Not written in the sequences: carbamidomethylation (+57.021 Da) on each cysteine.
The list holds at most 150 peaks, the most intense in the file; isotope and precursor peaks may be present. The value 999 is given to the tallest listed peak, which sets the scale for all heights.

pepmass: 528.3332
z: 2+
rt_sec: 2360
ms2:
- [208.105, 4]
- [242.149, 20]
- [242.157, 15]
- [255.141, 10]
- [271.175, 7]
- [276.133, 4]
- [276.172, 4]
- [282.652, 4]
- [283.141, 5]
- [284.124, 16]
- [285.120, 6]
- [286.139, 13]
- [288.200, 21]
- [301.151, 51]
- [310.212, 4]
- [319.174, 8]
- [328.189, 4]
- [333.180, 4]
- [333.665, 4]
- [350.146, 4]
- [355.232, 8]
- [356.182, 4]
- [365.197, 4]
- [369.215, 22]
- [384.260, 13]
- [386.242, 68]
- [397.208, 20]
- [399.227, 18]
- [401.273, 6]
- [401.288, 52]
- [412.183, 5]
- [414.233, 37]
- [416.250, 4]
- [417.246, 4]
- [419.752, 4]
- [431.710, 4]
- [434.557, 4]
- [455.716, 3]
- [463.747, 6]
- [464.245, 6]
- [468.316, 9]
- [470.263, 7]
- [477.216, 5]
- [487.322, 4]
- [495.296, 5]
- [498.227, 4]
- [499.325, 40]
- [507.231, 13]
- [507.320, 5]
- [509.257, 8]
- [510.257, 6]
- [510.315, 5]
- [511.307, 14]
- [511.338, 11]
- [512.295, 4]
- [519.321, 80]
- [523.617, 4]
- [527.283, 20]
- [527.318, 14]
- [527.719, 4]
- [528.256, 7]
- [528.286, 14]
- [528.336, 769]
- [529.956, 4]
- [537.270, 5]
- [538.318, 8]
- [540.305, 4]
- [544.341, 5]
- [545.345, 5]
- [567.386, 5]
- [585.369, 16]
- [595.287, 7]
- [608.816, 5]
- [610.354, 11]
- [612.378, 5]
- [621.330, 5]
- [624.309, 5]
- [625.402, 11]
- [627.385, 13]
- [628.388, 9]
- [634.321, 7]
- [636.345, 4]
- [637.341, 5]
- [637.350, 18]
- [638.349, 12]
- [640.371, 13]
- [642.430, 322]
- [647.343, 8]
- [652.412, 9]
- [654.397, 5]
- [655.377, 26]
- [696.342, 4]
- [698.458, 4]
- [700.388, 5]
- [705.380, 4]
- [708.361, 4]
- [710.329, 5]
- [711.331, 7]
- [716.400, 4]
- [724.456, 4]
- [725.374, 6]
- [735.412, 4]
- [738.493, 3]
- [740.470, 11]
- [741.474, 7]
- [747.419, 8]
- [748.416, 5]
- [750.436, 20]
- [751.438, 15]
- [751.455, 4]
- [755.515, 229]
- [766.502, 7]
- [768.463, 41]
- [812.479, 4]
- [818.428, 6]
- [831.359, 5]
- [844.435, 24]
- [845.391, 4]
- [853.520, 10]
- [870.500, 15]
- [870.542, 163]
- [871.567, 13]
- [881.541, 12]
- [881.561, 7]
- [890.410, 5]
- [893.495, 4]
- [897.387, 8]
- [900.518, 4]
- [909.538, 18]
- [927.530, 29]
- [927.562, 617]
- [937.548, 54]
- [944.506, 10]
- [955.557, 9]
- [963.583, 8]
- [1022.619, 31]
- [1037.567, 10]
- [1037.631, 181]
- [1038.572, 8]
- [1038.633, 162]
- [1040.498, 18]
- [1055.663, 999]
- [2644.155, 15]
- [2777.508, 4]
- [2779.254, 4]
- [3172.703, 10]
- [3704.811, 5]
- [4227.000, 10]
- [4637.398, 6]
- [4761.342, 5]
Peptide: KGDIIQILR [high, 99%]
Elemental formula: C47H86N14O13
Monoisotopic mass: 1054.6499 Da
Matched intensity: 74%
Cleavages seen: 7 of 8
Neutral mass: 1054.652 Da
Order not shown by the fragments: I5-Q6
Matched peaks: 242.15 = IQ internal | 271.18 = y2-NH3 | 283.14 = b3-H2O | 284.12 = b3-NH3 | 286.14 = GDI internal | 288.20 = y2 | 301.15 = b3 | 328.19 = b6++ | 355.23 = IIQ internal | 384.26 = y3-NH3 | 386.24 = a4 | 397.21 = b4-NH3 | 399.23 = GDII internal | 401.29 = y3 | 414.23 = b4 | 468.32 = IIQI internal | 470.26 = DIIQ internal | 511.34 = y4-H2O | 519.32 = precursor-H2O++ | 528.34 = precursor++ | 625.40 = y5-NH3 | 627.39 = a6 | 628.39 = a6 isotope | 642.43 = y5 | 655.38 = b6 | 738.49 = y6-NH3 | 740.47 = a7 | 741.47 = a7 isotope | 755.52 = y6 | 768.46 = b7 | 853.52 = y7-NH3 | 870.54 = y7 | 881.54 = b8 | 927.56 = y8 | 1055.66 = precursor

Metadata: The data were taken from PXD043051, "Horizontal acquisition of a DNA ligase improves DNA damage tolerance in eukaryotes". Sample source (organism): Adineta vaga. Digestion: trypsin. The measurements were made on timsTOF Pro.